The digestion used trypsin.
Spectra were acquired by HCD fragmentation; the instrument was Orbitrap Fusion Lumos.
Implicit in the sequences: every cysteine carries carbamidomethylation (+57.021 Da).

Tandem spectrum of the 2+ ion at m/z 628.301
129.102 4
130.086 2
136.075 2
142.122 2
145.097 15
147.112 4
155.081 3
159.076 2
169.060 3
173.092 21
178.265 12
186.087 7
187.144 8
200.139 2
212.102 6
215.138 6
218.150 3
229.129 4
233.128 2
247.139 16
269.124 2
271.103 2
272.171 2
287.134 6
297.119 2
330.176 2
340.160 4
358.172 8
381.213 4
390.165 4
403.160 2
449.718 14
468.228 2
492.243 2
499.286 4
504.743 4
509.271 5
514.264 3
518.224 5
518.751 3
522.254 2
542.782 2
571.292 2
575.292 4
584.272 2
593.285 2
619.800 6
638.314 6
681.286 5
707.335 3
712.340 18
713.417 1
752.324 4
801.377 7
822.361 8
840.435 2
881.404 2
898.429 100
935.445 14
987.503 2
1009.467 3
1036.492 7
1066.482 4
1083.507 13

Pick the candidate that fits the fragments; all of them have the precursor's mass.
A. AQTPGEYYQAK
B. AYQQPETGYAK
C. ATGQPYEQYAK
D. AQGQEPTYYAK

ATGQPYEQYAK, candidate C.

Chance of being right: 99%
Annotated peaks:
129.10 → y1-H2O
130.09 → y1-NH3
136.08 → immonium Y
145.10 → a2
147.11 → y1
155.08 → b2-H2O
159.08 → internal TG
173.09 → b2
186.09 → internal GQ
200.14 → y2-H2O
212.10 → b3-H2O
218.15 → y2
269.12 → internal TGQ-H2O
287.13 → internal TGQ
330.18 → a4
340.16 → b4-H2O
358.17 → b4
381.21 → y3
390.17 → internal PYE
449.72 → y7^2+
492.24 → y4-NH3
504.74 → y8-H2O^2+
509.27 → y4
518.22 → internal QPYE
584.27 → y10-NH3^2+
638.31 → y5
681.29 → internal PYEQY
752.32 → internal PYEQYA
801.38 → y6
881.40 → y7-NH3
898.43 → y7
1009.47 → y8-NH3
1066.48 → y9-NH3
1083.51 → y9